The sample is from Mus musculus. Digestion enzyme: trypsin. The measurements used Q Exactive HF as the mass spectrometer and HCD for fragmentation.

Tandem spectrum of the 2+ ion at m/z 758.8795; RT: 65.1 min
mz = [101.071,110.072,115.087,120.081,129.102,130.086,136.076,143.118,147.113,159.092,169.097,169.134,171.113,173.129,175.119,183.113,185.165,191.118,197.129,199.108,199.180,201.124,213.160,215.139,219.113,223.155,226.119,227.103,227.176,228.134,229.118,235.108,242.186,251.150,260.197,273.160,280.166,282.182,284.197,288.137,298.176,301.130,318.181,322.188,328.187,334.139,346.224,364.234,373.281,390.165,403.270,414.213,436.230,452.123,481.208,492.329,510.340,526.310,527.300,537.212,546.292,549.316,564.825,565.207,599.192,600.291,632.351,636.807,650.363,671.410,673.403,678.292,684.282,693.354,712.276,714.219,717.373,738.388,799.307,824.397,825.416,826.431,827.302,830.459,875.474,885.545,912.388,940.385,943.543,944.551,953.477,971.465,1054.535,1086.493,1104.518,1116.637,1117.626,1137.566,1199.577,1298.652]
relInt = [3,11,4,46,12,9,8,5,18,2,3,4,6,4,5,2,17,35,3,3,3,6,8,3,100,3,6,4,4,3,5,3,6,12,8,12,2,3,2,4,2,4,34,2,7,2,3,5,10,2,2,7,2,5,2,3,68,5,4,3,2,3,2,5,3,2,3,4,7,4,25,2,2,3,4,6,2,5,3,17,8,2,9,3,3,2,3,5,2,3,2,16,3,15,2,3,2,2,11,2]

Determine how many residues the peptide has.
12 amino acid residues.

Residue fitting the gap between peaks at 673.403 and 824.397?
A residue mass of 150.994, that of cysteine (C) with trioxidation, matches the observed gap of 150.994.

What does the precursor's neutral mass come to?
Subtract 1.00728 from the m/z and multiply the result by 2: 1515.744 Da.

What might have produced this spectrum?
* FAVLDFC(triox)YHLLK [90%]

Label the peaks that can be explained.
- 219.113: b2
- 510.340: y4
- 120.081: imm(F)
- 191.118: a2
- 318.181: b3
- 673.403: y5
- 147.113: y1
- 185.165: internal VL-CO
- 824.397: y6
- 971.465: y7
- 1086.493: y8
- 129.102: y1-H2O
- 251.150: internal HL
- 110.072: imm(H)
- 1199.577: y9
- 373.281: y3
- 130.086: y1-NH3
- 213.160: internal VL
- 136.076: imm(Y)
- 260.197: y2
- 328.187: internal VLD
- 414.213: internal YHL
- 171.113: internal AV
- 201.124: internal LD-CO
- 242.186: y2-H2O
- 229.118: internal LD
- 143.118: internal AV-CO
- 364.234: internal HLL
- 452.123: internal C(triox)YH
- 565.207: internal C(triox)YHL
- 301.130: internal YH
- 527.300: internal YHLL
- 227.176: internal LL
- 492.329: y4-H2O
- 199.180: internal LL-CO
- 693.354: b6
- 599.192: internal FC(triox)YH
- 223.155: internal HL-CO
- 600.291: y9(2+)
- 1298.652: y10
- 546.292: b5
- 284.197: internal AVL

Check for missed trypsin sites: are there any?
Count: 0.